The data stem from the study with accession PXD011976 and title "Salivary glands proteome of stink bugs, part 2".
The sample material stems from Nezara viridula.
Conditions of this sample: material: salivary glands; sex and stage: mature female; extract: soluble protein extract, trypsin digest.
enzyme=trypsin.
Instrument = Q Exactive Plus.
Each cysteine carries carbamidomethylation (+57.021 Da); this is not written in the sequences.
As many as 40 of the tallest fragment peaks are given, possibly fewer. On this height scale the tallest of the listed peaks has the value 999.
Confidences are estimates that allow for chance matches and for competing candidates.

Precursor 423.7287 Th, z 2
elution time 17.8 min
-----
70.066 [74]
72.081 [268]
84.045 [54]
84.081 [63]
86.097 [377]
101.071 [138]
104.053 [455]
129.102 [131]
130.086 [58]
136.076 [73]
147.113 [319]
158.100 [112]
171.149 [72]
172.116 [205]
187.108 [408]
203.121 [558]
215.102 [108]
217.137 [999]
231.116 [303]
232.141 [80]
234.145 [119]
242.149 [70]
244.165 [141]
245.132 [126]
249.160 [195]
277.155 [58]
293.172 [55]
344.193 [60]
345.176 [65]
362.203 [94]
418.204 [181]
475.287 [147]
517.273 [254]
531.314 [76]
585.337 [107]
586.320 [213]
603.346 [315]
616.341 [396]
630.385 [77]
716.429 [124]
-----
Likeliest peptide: MVVVGEGR
ID confidence: 99%
Modified residues: none | Monoisotopic mass: 845.4429 Da | Error: -0.1 ppm | Explained intensity: 33% | Source protein: Actin-interacting protein 1 (NEZAVI_LOCUS8595, A0A9P0MNC7) | Precursor neutral mass: 845.443 Da | Residues whose order the peaks leave open: M1-V2, G5-E6, G7-R8
Peaks accounted for:
-----
70.066 [74] [?]
72.081 [268] [V immonium]
84.045 [54] [E-H2O immonium]
84.081 [63] [?]
86.097 [377] [?]
101.071 [138] [?]
104.053 [455] [M immonium]
129.102 [131] [?]
130.086 [58] [?]
136.076 [73] [?]
147.113 [319] [?]
158.100 [112] [?]
171.149 [72] [?]
172.116 [205] [?]
187.108 [408] [?]
203.121 [558] [a2]
215.102 [108] [?]
217.137 [999] [?]
231.116 [303] [b2]
232.141 [80] [y2]
234.145 [119] [?]
242.149 [70] [?]
244.165 [141] [?]
245.132 [126] [?]
249.160 [195] [?]
277.155 [58] [?]
293.172 [55] [?]
344.193 [60] [?]
345.176 [65] [?]
362.203 [94] [?]
418.204 [181] [y4]
475.287 [147] [?]
517.273 [254] [y5]
531.314 [76] [?]
585.337 [107] [?]
586.320 [213] [?]
603.346 [315] [?]
616.341 [396] [y6]
630.385 [77] [?]
716.429 [124] [?]
-----